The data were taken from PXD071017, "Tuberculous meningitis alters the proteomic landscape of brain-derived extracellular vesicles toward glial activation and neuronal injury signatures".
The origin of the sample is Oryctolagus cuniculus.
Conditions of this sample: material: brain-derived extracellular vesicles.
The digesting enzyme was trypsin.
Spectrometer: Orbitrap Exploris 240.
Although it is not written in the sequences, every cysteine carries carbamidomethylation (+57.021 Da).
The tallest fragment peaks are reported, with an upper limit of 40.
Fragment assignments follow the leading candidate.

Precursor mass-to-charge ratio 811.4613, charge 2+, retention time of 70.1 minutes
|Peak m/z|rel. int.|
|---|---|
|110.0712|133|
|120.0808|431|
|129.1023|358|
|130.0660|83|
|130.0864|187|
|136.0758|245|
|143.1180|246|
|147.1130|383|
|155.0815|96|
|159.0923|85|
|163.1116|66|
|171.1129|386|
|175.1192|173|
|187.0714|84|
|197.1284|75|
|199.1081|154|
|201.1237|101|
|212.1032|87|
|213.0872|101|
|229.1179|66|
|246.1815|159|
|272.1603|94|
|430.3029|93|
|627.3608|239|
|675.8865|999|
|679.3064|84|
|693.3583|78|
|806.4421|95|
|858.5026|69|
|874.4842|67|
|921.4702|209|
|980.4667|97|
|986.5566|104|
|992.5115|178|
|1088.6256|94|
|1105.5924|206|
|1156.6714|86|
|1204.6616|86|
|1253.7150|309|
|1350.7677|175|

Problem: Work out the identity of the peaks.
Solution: 147.1130 y1 | 246.1815 y2 | 430.3029 y4 | 858.5026 y8 | 986.5566 y9 | 1156.6714 y11 | 1253.7150 y12 | 627.3608 y12++ | 1350.7677 y13 | 675.8865 y13++ | 171.1129 b2 | 272.1603 b3 | 129.1023 y1-H2O | 130.0864 y1-NH3 | 143.1180 a2 | 155.0815 PG internal | 187.0714 DA internal | 199.1081 TP internal | 201.1237 VT internal | 229.1179 ID internal

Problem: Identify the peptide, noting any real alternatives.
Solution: AVTPPGLQEAIDALVK
Est. probability: 99%

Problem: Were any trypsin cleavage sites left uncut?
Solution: None.

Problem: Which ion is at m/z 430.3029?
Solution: At m/z 430.3029: y4, corresponding to the last 4 residues (ALVK), charge 1+.